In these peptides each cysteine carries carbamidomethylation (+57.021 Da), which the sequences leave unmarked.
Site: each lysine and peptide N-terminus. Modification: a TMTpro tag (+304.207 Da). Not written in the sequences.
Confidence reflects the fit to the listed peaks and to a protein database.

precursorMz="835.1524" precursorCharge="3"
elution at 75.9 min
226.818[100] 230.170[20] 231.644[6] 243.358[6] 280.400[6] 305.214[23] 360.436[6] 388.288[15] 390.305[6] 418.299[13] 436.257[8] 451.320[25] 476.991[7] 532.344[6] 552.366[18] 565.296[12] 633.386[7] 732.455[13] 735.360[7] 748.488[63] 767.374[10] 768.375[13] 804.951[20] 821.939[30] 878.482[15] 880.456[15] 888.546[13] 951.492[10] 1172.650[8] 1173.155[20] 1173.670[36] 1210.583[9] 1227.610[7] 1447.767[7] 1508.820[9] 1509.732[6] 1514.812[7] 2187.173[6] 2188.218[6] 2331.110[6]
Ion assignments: 451.320 y1+ +K; 552.366 y2+ +T; 748.488 y4+ +PV; 436.257 b1+ +M; 565.296 b2+ +E; 767.374 b4+ +AM; 880.456 b5+ +L; 951.492 b6+ +A; 1210.583 b9+ +GSD; 821.939 b10++ +K; 878.482 b11++ +I; 305.214 cleaved tag
Putative peptide: MEAMLAGSDKIPVTK
Estimated probability: 0.99
Modifications: only the fixed ones; Precursor mass error: -0.7 ppm; Matched intensity: 38%; Source protein: DUF3617 domain-containing protein (Bd2314, Q6MKR9); Position in protein: 61-75; Taxon: Bdellovibrio bacteriovorus; Residues the ladder does not order: A3-M4, G7-D9, P12-V13

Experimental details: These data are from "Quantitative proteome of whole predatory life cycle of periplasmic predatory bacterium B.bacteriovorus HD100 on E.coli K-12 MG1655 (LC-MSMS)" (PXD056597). Sample from Bdellovibrio bacteriovorus HD100. Sample conditions: strain: HD100 and K-12 MG1655; material: cell pellet; genotype: wild type; medium: Ca/HEPES buffer. Digestion enzyme: trypsin. The mass spectrometer was Orbitrap Fusion Lumos.